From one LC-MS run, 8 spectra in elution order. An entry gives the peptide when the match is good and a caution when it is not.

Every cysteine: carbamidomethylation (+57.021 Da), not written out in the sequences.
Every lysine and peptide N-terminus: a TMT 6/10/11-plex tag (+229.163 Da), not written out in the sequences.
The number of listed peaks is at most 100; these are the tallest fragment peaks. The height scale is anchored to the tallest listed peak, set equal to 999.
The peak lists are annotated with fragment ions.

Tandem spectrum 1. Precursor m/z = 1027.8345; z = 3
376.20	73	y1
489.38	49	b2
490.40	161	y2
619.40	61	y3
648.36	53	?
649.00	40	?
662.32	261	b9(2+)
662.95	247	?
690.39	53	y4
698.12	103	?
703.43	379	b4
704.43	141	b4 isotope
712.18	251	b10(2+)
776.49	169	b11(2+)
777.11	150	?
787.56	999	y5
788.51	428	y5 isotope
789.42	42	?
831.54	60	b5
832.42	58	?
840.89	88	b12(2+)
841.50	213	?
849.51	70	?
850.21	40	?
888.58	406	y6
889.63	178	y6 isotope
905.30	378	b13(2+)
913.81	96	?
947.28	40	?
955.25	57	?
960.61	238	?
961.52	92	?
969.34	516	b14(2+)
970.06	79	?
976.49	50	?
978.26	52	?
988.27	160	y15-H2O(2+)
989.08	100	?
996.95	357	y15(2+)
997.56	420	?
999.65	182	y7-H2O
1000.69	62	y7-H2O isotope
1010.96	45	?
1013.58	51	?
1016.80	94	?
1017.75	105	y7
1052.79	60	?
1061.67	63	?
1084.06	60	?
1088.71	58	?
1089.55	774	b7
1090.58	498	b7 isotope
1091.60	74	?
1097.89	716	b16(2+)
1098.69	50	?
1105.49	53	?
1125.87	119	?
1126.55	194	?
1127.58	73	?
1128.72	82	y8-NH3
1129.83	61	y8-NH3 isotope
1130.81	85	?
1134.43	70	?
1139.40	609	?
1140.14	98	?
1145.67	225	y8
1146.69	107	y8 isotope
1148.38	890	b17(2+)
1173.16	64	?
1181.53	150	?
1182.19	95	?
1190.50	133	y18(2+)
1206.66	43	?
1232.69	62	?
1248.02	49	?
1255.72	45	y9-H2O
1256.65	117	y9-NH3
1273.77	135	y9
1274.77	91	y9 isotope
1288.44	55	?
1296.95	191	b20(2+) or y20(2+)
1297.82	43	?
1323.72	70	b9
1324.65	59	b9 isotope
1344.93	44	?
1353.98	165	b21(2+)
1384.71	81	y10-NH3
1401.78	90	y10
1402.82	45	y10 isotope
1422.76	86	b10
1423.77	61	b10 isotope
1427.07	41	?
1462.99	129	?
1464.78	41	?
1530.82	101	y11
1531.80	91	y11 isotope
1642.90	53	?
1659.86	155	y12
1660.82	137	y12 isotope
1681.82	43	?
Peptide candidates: {"MQVDQEEPHVEEQQQQ[Deamidated]TPAENK": "40%", "MQVDQEEPHVEEQQQ[Deamidated]QTPAENK": "40%", "MQVDQEEPHVEEQQ[Deamidated]QQTPAENK": "15%"}
Species: Homo sapiens
Neutral mass: 3080.482 Da

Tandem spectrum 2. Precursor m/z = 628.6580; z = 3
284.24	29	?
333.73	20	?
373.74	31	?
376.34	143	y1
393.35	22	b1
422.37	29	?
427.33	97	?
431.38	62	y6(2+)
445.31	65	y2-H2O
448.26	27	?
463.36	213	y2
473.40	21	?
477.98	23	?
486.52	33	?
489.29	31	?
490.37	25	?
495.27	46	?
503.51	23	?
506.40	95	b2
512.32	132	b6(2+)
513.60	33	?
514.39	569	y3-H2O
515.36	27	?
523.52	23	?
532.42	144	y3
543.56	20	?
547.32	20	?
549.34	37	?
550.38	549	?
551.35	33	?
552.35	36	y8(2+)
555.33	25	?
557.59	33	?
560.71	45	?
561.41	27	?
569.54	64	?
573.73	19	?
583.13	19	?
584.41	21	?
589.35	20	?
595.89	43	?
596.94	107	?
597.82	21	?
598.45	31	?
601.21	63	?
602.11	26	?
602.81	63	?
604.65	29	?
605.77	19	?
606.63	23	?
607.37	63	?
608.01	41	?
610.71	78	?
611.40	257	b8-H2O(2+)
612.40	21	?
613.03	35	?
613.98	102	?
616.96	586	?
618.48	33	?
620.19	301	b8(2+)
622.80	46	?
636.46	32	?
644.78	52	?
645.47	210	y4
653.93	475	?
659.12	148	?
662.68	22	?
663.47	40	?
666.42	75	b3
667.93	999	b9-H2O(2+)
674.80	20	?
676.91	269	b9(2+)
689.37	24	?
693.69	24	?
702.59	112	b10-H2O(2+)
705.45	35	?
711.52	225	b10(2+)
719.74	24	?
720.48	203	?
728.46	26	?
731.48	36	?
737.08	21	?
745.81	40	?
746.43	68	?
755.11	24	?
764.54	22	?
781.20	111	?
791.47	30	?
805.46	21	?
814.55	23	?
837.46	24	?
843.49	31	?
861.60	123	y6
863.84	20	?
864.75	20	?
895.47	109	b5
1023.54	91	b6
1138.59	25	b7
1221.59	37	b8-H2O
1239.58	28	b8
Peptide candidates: {"YICDNQDTIS[Dehydrated]SK": "40%", "YICDNQDT[Dehydrated]ISSK": "25%", "YICDNQDTISS[Dehydrated]K": "20%"}
Species: Bos taurus
Neutral mass: 1882.952 Da

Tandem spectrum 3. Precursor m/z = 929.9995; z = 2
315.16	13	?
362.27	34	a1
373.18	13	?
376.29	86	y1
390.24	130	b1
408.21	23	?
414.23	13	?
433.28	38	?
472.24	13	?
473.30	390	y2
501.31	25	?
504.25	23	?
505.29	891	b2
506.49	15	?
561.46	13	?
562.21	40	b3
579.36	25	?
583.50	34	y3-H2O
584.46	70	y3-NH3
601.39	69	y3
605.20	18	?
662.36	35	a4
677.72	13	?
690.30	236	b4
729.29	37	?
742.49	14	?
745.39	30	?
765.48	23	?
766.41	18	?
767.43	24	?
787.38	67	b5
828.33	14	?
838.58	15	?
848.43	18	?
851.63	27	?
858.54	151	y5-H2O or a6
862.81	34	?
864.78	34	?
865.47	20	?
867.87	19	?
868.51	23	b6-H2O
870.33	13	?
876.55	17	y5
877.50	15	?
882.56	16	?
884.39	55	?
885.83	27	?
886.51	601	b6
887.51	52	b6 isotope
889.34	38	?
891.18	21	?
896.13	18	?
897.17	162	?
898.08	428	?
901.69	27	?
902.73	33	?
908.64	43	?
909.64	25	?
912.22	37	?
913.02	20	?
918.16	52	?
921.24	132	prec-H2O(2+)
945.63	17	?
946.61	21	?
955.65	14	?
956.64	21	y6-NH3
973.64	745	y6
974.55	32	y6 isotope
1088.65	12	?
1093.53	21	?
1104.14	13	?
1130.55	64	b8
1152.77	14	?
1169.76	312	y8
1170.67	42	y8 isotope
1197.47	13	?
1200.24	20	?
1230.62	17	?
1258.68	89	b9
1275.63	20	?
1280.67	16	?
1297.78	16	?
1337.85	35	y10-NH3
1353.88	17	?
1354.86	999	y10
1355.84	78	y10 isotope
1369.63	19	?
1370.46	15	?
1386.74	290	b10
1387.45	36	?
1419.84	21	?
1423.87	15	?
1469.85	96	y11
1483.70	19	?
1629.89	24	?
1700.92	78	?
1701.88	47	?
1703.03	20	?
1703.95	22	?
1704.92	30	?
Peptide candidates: {"CN[Deamidated]GQPVPFQQPK": "98%"}
Species: Homo sapiens
Neutral mass: 1857.984 Da

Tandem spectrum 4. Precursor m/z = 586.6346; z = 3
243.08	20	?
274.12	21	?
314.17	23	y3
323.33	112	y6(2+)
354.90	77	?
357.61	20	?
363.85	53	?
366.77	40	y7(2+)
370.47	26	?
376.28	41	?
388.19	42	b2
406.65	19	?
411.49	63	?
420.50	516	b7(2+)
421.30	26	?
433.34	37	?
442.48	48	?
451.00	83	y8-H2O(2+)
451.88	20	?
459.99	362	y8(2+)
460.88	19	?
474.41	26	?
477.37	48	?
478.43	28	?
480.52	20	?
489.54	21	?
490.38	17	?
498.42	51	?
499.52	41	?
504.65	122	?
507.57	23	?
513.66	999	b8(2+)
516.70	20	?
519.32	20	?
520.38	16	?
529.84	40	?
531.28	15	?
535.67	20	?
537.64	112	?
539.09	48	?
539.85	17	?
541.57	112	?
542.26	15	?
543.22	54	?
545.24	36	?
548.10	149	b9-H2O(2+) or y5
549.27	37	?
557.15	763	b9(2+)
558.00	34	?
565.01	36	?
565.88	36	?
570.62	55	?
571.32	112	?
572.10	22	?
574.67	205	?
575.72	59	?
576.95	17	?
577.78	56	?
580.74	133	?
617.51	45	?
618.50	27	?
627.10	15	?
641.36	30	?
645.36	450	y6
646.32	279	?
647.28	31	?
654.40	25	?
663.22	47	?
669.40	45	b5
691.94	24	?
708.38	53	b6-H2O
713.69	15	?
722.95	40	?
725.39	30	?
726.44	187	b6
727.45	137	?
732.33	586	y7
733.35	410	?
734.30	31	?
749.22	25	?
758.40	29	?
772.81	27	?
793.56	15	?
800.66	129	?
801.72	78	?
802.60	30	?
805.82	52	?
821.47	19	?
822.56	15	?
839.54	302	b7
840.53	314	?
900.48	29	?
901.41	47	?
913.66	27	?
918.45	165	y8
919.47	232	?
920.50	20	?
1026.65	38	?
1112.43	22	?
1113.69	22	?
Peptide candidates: {"ASPPSGLWSPAYASH via the M+1 peak": "99%"}
Species: Homo sapiens
Neutral mass: 1756.882 Da (M+1 peak)

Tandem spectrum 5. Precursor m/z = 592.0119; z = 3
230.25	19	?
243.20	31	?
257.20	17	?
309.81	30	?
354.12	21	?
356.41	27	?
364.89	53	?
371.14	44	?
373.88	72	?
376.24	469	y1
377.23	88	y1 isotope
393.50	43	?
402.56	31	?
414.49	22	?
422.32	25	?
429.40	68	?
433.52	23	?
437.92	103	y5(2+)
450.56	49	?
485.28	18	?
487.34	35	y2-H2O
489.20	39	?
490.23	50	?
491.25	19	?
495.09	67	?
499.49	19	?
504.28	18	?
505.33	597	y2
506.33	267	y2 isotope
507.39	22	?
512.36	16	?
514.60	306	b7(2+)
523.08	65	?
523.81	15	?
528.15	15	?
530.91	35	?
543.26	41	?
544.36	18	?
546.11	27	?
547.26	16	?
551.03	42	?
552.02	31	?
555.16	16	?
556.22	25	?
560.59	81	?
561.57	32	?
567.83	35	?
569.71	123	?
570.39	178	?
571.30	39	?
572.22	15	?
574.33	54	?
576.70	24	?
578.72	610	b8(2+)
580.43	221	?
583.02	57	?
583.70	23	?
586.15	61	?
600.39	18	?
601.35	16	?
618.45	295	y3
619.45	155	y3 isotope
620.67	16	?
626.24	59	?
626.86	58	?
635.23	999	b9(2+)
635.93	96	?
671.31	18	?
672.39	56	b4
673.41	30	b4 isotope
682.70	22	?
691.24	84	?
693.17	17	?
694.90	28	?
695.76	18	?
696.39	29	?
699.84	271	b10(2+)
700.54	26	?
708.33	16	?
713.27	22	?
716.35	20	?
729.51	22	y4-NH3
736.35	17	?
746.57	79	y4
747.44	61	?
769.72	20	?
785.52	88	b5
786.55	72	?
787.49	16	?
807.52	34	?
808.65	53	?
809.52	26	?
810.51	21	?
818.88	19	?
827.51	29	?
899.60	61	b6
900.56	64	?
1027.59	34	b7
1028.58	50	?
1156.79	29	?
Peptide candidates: {"ALEELNQQLEK via the M+1 peak": "90%", "ALEELN[Deamidated]QQLEK": "5%"}
Species: Homo sapiens
Neutral mass: 1773.014 Da (M+1 peak)

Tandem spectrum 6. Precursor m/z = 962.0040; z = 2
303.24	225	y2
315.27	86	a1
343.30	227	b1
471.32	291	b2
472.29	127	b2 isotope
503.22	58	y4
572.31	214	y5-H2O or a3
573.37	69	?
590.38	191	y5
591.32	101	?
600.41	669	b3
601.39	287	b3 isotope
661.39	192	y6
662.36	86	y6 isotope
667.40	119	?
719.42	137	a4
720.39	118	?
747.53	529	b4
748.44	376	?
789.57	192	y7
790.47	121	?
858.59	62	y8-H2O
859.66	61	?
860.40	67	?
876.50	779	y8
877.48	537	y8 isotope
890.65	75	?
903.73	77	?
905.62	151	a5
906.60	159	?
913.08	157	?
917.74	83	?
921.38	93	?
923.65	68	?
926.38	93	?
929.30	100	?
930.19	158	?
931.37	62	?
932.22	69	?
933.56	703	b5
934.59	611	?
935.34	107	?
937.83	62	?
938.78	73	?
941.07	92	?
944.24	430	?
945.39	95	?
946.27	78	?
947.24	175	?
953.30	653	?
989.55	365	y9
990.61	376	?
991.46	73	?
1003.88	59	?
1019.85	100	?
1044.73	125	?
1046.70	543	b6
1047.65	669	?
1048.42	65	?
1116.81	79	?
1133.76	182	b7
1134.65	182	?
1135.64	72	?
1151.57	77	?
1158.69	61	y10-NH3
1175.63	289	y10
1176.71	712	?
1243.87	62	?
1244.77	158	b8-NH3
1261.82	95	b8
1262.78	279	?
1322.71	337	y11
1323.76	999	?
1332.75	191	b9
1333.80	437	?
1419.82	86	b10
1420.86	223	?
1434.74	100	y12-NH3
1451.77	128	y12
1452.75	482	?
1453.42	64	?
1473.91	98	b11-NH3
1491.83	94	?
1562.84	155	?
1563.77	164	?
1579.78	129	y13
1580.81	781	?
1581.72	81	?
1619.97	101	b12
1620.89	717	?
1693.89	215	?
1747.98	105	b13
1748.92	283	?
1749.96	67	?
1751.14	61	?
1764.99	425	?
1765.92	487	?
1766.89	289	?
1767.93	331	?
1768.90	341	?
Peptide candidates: {"LQEFWISQASAEQR via the M+1 peak": "90%"}
Species: Homo sapiens
Neutral mass: 1921.993 Da (M+1 peak)

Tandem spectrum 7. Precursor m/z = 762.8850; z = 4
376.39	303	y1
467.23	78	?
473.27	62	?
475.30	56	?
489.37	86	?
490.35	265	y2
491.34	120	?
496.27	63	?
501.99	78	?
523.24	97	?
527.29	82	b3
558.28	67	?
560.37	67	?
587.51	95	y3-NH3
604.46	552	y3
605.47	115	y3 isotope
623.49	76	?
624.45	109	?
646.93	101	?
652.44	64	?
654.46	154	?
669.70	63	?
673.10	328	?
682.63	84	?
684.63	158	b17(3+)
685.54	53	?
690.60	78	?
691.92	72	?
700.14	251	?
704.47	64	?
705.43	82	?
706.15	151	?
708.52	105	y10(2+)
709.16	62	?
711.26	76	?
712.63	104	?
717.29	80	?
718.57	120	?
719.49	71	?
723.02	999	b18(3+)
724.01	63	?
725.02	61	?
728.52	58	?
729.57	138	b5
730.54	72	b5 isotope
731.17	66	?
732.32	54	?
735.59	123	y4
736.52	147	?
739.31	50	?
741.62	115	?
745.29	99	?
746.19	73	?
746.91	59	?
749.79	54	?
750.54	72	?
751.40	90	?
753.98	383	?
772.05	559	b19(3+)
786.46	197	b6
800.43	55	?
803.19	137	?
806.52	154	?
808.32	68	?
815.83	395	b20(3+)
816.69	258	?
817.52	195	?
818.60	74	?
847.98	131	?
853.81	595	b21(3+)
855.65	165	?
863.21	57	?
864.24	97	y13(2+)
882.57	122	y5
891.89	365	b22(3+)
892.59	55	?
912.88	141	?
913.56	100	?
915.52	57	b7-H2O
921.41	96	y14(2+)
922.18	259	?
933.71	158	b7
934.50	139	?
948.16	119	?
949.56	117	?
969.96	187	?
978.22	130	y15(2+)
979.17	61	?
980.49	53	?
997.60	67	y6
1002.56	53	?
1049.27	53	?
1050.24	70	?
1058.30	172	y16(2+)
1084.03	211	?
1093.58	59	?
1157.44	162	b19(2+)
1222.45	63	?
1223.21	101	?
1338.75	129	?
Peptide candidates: {"IALSDGFCIDSSHPHALDFMNNK via the M+1 peak": "99%"}
Species: Homo sapiens
Neutral mass: 3047.511 Da (M+1 peak)

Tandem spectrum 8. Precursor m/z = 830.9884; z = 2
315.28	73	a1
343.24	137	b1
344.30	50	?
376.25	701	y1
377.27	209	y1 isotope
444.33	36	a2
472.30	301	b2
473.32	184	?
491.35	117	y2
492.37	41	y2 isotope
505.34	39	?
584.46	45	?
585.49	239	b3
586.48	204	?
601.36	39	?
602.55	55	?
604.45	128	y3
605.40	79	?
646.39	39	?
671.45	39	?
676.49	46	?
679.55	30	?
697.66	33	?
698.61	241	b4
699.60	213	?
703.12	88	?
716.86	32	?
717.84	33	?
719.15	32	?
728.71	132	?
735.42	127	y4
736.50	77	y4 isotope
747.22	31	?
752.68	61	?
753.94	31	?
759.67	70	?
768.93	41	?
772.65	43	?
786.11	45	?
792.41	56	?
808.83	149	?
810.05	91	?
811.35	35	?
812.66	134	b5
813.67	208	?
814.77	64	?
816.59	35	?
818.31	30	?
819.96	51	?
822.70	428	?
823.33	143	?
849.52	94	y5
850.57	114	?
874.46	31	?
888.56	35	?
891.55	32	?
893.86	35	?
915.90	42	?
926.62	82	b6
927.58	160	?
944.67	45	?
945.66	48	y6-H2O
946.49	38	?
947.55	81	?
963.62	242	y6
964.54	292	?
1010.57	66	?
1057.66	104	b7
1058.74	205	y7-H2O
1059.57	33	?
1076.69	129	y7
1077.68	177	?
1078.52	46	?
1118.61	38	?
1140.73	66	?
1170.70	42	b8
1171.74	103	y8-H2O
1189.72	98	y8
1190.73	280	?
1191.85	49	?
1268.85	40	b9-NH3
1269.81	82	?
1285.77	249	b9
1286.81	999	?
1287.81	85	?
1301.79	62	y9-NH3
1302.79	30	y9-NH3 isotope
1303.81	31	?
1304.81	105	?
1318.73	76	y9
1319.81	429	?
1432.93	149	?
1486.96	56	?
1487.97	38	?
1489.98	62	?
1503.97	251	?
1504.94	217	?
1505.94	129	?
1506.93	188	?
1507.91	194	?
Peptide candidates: {"IQ[Deamidated]LINNMLDK": "90%", "IQLIN[Deamidated]NMLDK": "5%"}
Species: Homo sapiens
Neutral mass: 1659.962 Da

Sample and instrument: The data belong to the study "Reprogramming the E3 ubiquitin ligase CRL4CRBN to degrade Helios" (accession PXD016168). Sample: Homo sapiens. Sample conditions: run type: fraction series; strain: Jurkat; material: cells; health: T-cell acute lymphoblastic leukemia cell line; time: 4 hours; tmt channels: vehicle (DMSO) x3, ALV1 1 µM, ALV2 1 µM; fraction: 11. Digestion of the proteins employed trypsin. Note that the data were acquired on Orbitrap Fusion Lumos with CID fragmentation. Fragment masses are of low resolution, good to about 0.5 m/z.